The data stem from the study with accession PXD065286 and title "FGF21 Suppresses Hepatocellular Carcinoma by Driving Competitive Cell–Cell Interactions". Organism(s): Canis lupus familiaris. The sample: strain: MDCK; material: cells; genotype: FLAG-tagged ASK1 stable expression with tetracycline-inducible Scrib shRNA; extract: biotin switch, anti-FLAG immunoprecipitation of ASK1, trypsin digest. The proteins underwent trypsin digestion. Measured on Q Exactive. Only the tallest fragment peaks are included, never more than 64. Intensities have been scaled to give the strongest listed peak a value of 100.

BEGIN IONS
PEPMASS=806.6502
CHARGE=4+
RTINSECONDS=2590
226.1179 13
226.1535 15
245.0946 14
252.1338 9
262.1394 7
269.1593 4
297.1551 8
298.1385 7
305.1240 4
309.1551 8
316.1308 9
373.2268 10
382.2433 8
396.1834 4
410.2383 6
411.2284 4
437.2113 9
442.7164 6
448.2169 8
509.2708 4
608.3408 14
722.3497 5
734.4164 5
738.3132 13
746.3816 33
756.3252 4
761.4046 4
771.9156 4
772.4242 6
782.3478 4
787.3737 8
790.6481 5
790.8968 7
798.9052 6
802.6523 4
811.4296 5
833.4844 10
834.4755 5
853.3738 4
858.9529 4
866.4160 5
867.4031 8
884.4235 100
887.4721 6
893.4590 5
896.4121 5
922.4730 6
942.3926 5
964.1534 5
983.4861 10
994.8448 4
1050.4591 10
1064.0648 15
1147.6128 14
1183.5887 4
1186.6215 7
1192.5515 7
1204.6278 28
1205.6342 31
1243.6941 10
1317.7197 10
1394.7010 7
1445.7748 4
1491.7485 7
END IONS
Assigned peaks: 262.1394 [y2 +DK] | 448.2169 [y3 +W] | 787.3737 [y6 +PNQ] | 884.4235 [y7 +P] | 442.7164 [y7^2] | 983.4861 [y8 +V] | 1394.7010 [y12] | 1491.7485 [y13 +P] | 746.3816 [y13^2] | 858.9529 [y15^2 +PK] | 1064.0648 [y19^2] | 811.4296 [y22^3 +PAH] | 245.0946 [b2 +M(ox)P] | 316.1308 [b3 +A] | 866.4160 [y7-H2O] | 867.4031 [y7-NH3] | 252.1338 [b3-CH4SO] | 309.1551 [b4-CH4SO] | 396.1834 [b5-CH4SO] | 896.4121 [b11-CH4SO] | 942.3926 [b11-H2O] | 790.6481 [precursor-CH4SO^4] | 226.1179 [internal-PAG] | 226.1535 [internal-PK] | 298.1385 [internal-PEA] | 437.2113 [internal-PPNQ] | 509.2708 [internal-PPNSL] | 608.3408 [internal-PPNSLV] | 738.3132 [internal-PPNQWD] | 790.8968 [precursor-CH4SO^4 iso1]
Sequence: M(ox)PAGSSSGTPAHPEALPKPPNSLVPPNQWDK, probability 90%
Error: -1.6 ppm; Matched intensity: 59%; Cleavages seen: 12 of 30; From protein: Golgin A3 (GOLGA3, A0A8C0PBI3); Position in protein: 4-34; Observed mass: 3222.572 Da